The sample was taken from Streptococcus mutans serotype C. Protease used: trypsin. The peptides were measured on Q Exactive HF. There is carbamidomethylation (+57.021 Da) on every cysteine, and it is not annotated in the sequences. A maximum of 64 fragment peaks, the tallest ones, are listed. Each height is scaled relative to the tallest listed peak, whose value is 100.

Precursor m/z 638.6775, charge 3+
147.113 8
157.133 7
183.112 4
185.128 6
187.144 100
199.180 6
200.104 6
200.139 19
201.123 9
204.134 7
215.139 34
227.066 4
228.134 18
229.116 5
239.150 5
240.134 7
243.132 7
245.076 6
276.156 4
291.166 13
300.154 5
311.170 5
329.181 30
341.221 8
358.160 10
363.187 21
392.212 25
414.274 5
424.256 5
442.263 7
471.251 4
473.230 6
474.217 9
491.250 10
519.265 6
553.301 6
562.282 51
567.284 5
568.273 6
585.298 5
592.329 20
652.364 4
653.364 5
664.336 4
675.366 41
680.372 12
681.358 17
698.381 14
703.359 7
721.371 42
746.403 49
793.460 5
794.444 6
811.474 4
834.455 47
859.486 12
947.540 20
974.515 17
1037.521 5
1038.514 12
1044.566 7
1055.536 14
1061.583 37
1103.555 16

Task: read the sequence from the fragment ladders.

The precursor appears at m/z 638.6775 with charge 3+; its neutral mass is 1913.011 Da.

y ladder (C-terminus first), start = water + proton (19.018):
y1 147.113: +128.095 = K
y2 276.156: +129.043 = E
y3 363.187: +87.031 = S
y4 491.250: +128.063 = Q
y5 562.282: +71.032 = A
y6 675.366: +113.084 = L/I
y7 746.403: +71.037 = A
y8 859.486: +113.083 = L/I
y9 974.515: +115.029 = D
y10 1103.555: +129.040 = E
How far from the last y ion to MH+? 810.46 = a gap of unknown composition

Starting from a proton (1.007), the b series reads from the N-terminus:
b? 585.298: +584.291 = a gap of unknown composition
b? 698.381: +113.083 = L/I
b? 811.474: +113.093 = L/I
b? 1055.536: +244.062 = a gap consistent with D + E

So far the sequence reads [584.291]LLEDLALAQSEK, with masses in place of the unread parts. Read L as L or I.

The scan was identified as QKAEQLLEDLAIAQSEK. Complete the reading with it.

QKAEQ weighs 584.292, for the gap of 584.291.
Calculated mass 1913.011 Da; observed 1913.011 Da.

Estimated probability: 99%
Peak annotations: 562.28 y5 | 746.40 y7 | 675.37 y6 | 215.14 int. LE-CO | 329.18 y6-H2O++ | 363.19 y3 | 200.14 int. KA | 974.52 y9 | 681.36 b6-NH3 | 1103.56 y10 | 1055.54 b9 | 698.38 b6 | 859.49 y8 | 680.37 b6-H2O | 1038.51 b9-NH3 | 358.16 int. LED | 491.25 y4 | 201.12 int. DL-CO | 474.22 y4-NH3 | 147.11 y1 | 157.13 int. LA-CO | 243.13 int. LE | 240.13 b2-NH3 | 568.27 b5-NH3 | 473.23 y4-H2O | 794.44 b7-NH3 | 245.08 int. ED | 185.13 int. LA | 519.27 b9-H2O++ | 200.10 int. AQ | 1037.52 b9-H2O | 311.17 b3-NH3 | 793.46 b7-H2O | 585.30 b5 | 229.12 int. DL | 567.28 b5-H2O | 239.15 b2-H2O | 300.15 int. DLA | 227.07 int. ED-H2O | 811.47 b7 | 276.16 y2